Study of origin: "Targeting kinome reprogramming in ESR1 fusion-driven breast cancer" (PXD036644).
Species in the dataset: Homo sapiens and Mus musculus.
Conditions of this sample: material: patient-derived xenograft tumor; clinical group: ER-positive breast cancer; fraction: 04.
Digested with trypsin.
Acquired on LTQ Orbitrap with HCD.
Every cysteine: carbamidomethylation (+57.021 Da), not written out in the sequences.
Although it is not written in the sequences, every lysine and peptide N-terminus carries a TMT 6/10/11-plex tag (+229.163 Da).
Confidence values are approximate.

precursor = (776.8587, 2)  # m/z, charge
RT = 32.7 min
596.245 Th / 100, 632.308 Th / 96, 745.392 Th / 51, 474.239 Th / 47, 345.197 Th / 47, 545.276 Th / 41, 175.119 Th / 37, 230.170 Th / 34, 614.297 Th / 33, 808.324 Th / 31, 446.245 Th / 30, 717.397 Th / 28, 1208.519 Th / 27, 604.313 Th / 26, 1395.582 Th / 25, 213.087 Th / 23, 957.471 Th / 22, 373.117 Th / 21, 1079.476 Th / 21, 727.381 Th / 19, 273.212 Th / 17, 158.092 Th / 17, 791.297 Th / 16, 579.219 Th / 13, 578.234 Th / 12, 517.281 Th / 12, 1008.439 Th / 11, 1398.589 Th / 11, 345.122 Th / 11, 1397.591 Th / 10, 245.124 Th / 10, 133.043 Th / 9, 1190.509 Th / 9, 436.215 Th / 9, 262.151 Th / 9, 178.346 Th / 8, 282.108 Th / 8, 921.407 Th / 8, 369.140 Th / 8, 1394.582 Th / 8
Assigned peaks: 175.119 y1 +R, 262.151 y2 +S, 436.215 y4 +SS, 596.245 y5 +C, 808.324 y7 +PD, 921.407 y8 +L, 1008.439 y9 +S, 1079.476 y10 +A, 1208.519 y11 +E, 345.197 b1 +D, 474.239 b2 +E, 545.276 b3 +A, 632.308 b4 +S, 745.392 b5 +L, 957.471 b7 +PD, 158.092 y1-NH3, 245.124 y2-NH3, 578.234 y5-H2O, 579.219 y5-NH3, 791.297 y7-NH3, 1190.509 y11-H2O, 614.297 b4-H2O, 727.381 b5-H2O, 446.245 a2, 517.281 a3, 604.313 a4, 717.397 a5, 213.087 internal PD, 373.117 internal PDC, 133.043 immonium C(cam), 230.170 tag ion
Suggested sequence: DEASLPDCSSSR 0.99
PTMs: only the fixed ones
Formula: C58[13C]4H102N17[15N]O26S
Precursor error: -0.6 ppm
Explained intensity: 89%
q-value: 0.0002
Protein's organism: Homo sapiens
Order not shown by the fragments: P6-D7